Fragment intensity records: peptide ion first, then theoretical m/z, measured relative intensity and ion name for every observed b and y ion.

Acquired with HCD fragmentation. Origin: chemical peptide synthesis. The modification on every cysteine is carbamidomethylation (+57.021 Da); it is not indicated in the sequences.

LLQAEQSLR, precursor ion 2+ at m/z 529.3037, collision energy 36
175.119(217) = y1
227.175(196) = b2
252.150(6) = y4++
288.203(69) = y2
316.672(5) = y5++
352.190(3) = y6++
355.234(65) = b3
375.235(214) = y3
416.220(6) = y7++
426.271(9) = b4
472.762(5) = y8++
503.294(314) = y4
632.336(342) = y5
703.373(999) = y6
831.432(980) = y7
944.516(127) = y8

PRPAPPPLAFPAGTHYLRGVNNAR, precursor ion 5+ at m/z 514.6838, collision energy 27
175.119(15) = y1
176.111(5) = b3++
211.629(78) = b4++
246.156(70) = y2
254.161(28) = b2
260.156(999) = b5++
308.682(591) = b6++
351.214(23) = b3
357.208(227) = b7++
393.720(5) = y7++
400.551(11) = y10+++
413.750(76) = b8++
422.251(891) = b4
449.269(53) = b9++
450.262(14) = y8++
453.241(12) = y12+++
476.920(27) = y13+++
503.277(33) = b15+++
509.271(844) = y14+++
519.304(171) = b5
522.803(7) = b10++
531.794(29) = y9++
558.294(242) = y15+++
581.973(60) = y16+++
600.323(32) = y10++
616.357(27) = b6
619.667(55) = y17+++
630.332(9) = y6
650.847(19) = y11++
652.018(440) = y18+++
679.358(92) = y12++
684.369(294) = y19+++
714.876(116) = y13++
763.403(821) = y14++
826.493(13) = b8
836.937(159) = y15++
872.456(258) = y16++
897.531(24) = b9
928.998(57) = y17++
977.524(12) = y18++

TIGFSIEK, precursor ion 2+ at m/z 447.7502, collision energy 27
147.113(54) = y1
215.139(196) = b2
272.160(19) = b3
276.155(45) = y2
389.239(21) = y3
397.226(34) = y7++
476.271(45) = y4
623.340(36) = y5
680.361(999) = y6
793.445(37) = y7

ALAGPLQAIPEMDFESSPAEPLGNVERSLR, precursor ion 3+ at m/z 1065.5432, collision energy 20
175.119(8) = y1
185.128(69) = b2
256.166(35) = b3
266.172(7) = y4++
313.187(64) = b4
410.240(52) = b5
465.759(6) = y8++
523.324(120) = b6
570.828(36) = y10++
635.349(17) = y11++
651.382(217) = b7
719.394(28) = y13++
722.420(143) = b8
762.910(8) = y14++
806.426(18) = y15++
835.504(217) = b9
944.482(45) = y17++
1001.995(13) = y18++
1067.515(22) = y19++
1132.037(15) = y20++
1180.563(999) = y21++
1237.105(252) = y22++
1272.624(366) = y23++
1307.666(7) = b13
1336.653(136) = y24++
1393.195(26) = y25++
1441.721(103) = y26++
1454.213(6) = b28++
1470.232(53) = y27++
1505.751(34) = y28++
1510.755(6) = b29++

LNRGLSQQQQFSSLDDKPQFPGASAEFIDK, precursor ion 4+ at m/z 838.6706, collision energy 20
147.113(24) = y1
228.134(23) = b2
262.140(32) = y2
384.235(26) = b3
441.257(44) = b4
449.249(111) = b8++
513.278(295) = b9++
517.761(561) = y10++
522.292(112) = y4
554.341(203) = b5
577.307(609) = b10++
591.295(103) = y11++
641.373(98) = b6
650.841(354) = b11++
651.335(326) = y5
694.357(174) = b12++
703.851(24) = y13++
722.372(25) = y6
724.366(46) = b19+++
737.873(64) = b13++
767.899(33) = y14++
769.432(200) = b7
773.389(109) = b20+++
776.378(95) = y21+++
794.416(61) = b14++
805.740(52) = b21+++
809.404(101) = y7
819.064(81) = y22+++
825.412(217) = y15++
851.929(31) = b15++
880.441(64) = y8
882.926(334) = y16++
897.490(186) = b8
904.436(24) = y24+++
933.447(48) = y25+++
937.463(72) = y9
939.468(253) = y17++
973.490(27) = b17++
982.984(508) = y18++
990.149(21) = y27+++
1025.549(151) = b9
1026.500(999) = y19++
1034.515(428) = y10
1042.183(24) = y28+++
1086.046(43) = b19++
1100.034(696) = y20++
1153.607(89) = b10
1159.580(156) = b20++
1164.063(272) = y21++
1181.584(40) = y11
1228.092(98) = y22++
1406.695(75) = y13

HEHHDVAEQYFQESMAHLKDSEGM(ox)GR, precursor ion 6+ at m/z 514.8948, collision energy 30
175.119(88) = y1
232.140(32) = y2
267.109(99) = b2
328.630(376) = b5++
361.825(17) = b9+++
378.165(348) = b6++
382.517(22) = y10+++
406.196(19) = y11+++
413.683(476) = b7++
436.197(164) = y4
448.201(78) = y8++
478.204(611) = b8++
478.887(79) = y13+++
504.743(69) = y9++
521.901(21) = y14+++
542.234(999) = b9++
565.240(89) = y5
573.272(145) = y10++
608.791(95) = y11++
613.610(57) = y16+++
623.765(159) = b10++
652.272(99) = y6
656.254(84) = b5
674.311(83) = y12++
717.827(236) = y13++
755.322(124) = b6
767.299(155) = y7
773.352(70) = b19+++
782.348(279) = y14++
826.359(82) = b7
846.377(68) = y15++
895.394(119) = y8
955.402(136) = b8
1083.460(28) = b9

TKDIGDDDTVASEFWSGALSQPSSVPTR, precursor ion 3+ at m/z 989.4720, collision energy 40
175.119(232) = y1
230.150(76) = b2
276.167(24) = y2
345.177(103) = b3
372.206(23) = y7++
373.219(643) = y3
458.261(52) = b4
472.288(109) = y4
515.282(16) = b5
559.320(74) = y5
630.309(46) = b6
646.352(107) = y6
743.405(999) = y7
860.363(62) = b8
871.463(142) = y8
958.495(501) = y9
961.411(60) = b9
1060.479(57) = b10
1071.579(150) = y10
1131.516(33) = b11
1142.616(51) = y11
1199.638(196) = y12
1218.548(20) = b12
1286.670(212) = y13
1347.591(48) = b13
1472.749(57) = y14
1494.659(35) = b14

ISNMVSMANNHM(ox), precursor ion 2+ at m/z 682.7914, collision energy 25
166.053(314) = y1
201.123(61) = b2
303.112(55) = y2
315.166(330) = b3
417.155(52) = y3
446.207(221) = b4
525.712(17) = y9++
531.198(146) = y4
545.275(148) = b5
582.733(47) = y10++
602.235(224) = y5
626.249(36) = y11++
632.307(36) = b6
733.276(186) = y6
763.348(17) = b7
820.308(999) = y7
834.385(16) = b8
919.376(429) = y8
1050.417(90) = y9
1164.459(62) = y10
1251.491(51) = y11

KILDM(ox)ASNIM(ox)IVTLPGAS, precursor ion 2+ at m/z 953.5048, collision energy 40
106.050(34) = y1
177.087(79) = y2
234.108(60) = y3
242.186(70) = b2
331.161(999) = y4
355.270(69) = b3
444.245(54) = y5
470.297(51) = b4
501.768(178) = b9++
575.286(83) = b10++
688.370(83) = b6
775.402(66) = b7
889.445(346) = b8
1002.529(211) = b9
1149.564(117) = b10

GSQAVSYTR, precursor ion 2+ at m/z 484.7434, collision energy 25
145.061(73) = b2
175.119(24) = y1
263.635(8) = y4++
273.119(230) = b3
276.167(66) = y2
313.169(31) = y5++
344.156(363) = b4
412.717(122) = y7++
439.230(161) = y3
443.225(108) = b5
456.233(19) = y8++
526.262(999) = y4
530.257(15) = b6
625.330(779) = y5
693.320(2) = b7
696.367(785) = y6
794.368(2) = b8
824.426(70) = y7